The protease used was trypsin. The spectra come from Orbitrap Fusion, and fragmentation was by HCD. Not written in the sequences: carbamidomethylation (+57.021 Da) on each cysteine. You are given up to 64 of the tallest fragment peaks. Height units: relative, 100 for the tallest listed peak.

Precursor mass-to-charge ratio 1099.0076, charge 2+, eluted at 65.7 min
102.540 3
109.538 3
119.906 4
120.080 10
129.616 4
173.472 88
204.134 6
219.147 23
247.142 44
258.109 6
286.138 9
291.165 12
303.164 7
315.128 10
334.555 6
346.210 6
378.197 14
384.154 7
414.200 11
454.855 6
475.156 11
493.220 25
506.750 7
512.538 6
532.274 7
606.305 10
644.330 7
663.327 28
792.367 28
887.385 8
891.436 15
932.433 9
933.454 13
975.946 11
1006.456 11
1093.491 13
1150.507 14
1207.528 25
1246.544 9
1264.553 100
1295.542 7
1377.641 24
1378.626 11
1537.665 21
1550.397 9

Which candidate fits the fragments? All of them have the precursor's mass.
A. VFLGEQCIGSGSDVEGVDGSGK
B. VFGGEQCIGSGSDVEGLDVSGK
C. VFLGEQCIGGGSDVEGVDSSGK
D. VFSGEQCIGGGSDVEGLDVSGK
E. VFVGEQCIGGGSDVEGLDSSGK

E: VFVGEQCIGGGSDVEGLDSSGK.

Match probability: 0.99
Marked peaks: 120.08 Imm-F, 204.13 y2, 219.15 a2, 247.14 b2, 258.11 internal EQ, 286.14 internal VGE, 291.17 y3, 315.13 internal GEQ, 346.21 b3, 378.20 y4, 475.16 internal GEQC, 493.22 y5, 532.27 b5, 606.31 y6, 663.33 y7, 792.37 y8, 891.44 y9, 933.45 b8, 975.95 y20²⁺, 1006.46 y10, 1093.49 y11, 1150.51 y12, 1207.53 y13, 1246.54 y14-H2O, 1264.55 y14, 1377.64 y15, 1537.67 y16